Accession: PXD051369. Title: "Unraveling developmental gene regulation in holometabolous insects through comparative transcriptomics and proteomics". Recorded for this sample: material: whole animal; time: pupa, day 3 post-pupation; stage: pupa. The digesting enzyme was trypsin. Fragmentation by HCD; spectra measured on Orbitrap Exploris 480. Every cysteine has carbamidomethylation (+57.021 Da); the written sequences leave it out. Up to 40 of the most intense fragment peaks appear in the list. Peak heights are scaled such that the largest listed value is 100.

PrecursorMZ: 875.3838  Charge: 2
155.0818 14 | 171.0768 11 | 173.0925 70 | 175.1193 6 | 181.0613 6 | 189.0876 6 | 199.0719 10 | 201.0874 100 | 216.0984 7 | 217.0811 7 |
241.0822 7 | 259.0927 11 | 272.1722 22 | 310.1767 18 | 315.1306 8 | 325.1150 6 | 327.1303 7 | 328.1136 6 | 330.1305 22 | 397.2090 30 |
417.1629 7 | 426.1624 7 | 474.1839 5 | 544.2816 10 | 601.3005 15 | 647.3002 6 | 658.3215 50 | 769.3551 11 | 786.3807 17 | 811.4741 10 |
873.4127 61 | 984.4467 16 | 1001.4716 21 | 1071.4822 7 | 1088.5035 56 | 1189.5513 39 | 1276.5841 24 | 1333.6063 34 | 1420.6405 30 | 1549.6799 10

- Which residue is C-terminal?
  Lysine, i.e. K.

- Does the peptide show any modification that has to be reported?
  No, none.

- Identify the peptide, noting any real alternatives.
  - AEESGSTSQSQGGFSYK	99%

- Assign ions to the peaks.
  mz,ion
171.08,internal-ST-H2O
173.09,a2
189.09,internal-ST
199.07,internal-ES-H2O
201.09,b2
216.10,internal-SQ
217.08,internal-ES
241.08,internal-EE-H2O
259.09,internal-EE
310.18,y2
330.13,b3
397.21,y3
417.16,b4
474.18,b5
544.28,y4
601.30,y5
658.32,y6
769.36,y7-NH3
786.38,y7
873.41,y8
984.45,y9-NH3
1001.47,y9
1071.48,y10-NH3
1088.50,y10
1189.55,y11
1276.58,y12
1333.61,y13
1420.64,y14
1549.68,y15